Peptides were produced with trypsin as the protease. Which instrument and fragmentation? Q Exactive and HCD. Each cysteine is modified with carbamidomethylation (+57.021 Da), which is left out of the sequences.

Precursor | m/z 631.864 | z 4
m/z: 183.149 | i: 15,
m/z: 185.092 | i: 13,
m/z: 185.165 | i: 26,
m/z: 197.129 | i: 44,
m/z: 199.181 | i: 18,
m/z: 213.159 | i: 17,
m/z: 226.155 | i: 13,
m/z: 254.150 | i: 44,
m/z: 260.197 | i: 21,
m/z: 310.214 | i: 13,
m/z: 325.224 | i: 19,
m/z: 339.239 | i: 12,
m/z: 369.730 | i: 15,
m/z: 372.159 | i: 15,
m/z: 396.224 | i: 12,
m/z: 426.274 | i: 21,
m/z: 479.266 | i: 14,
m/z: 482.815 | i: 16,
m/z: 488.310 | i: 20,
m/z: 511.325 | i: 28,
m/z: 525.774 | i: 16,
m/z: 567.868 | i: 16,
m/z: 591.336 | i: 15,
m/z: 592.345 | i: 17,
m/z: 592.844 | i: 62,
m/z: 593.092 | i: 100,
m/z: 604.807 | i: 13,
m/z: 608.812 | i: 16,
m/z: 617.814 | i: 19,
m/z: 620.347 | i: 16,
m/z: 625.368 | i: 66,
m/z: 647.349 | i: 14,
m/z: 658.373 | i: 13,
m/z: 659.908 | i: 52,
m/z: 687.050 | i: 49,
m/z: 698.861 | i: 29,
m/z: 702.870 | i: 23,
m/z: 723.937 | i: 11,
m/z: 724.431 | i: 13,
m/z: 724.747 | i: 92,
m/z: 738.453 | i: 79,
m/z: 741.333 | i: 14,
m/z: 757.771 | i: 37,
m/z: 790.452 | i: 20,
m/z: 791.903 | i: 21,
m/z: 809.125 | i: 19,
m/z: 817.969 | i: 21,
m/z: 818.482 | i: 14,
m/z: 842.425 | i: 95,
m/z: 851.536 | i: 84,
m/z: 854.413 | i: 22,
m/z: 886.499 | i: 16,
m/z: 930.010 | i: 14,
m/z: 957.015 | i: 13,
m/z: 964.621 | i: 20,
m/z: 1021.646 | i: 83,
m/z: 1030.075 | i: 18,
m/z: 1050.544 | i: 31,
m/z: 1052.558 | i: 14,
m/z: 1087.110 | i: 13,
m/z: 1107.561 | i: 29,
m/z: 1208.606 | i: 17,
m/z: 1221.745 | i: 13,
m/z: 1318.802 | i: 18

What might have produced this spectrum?
VGPVLSISHGMGAPSIGILLHEVIK (firm)

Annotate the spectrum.
mz,ion
260.20,y2 +IK
488.31,y4 +EV
625.37,y5 +H
738.45,y6 +L
369.73,y6²⁺
851.54,y7 +L
426.27,y7²⁺
964.62,y8 +I
482.82,y8²⁺
1021.65,y9 +G
511.33,y9²⁺
567.87,y10²⁺ +I
1318.80,y12 +PS
659.91,y12²⁺
723.94,y14²⁺ +GA
817.97,y16²⁺ +GM
886.50,y17²⁺ +H
591.34,y17³⁺
930.01,y18²⁺ +S
620.35,y18³⁺
1030.08,y20²⁺ +SI
687.05,y20³⁺
724.75,y21³⁺ +L
757.77,y22³⁺ +V
592.84,y23⁴⁺ +P
809.13,y24³⁺ +G
254.15,b3 +VGP
226.16,a3
185.09,int PS
185.17,int VL-CO
197.13,int PV
213.16,int VL
310.21,int PVL
479.27,int LHEV
593.09,y23⁴⁺ isotope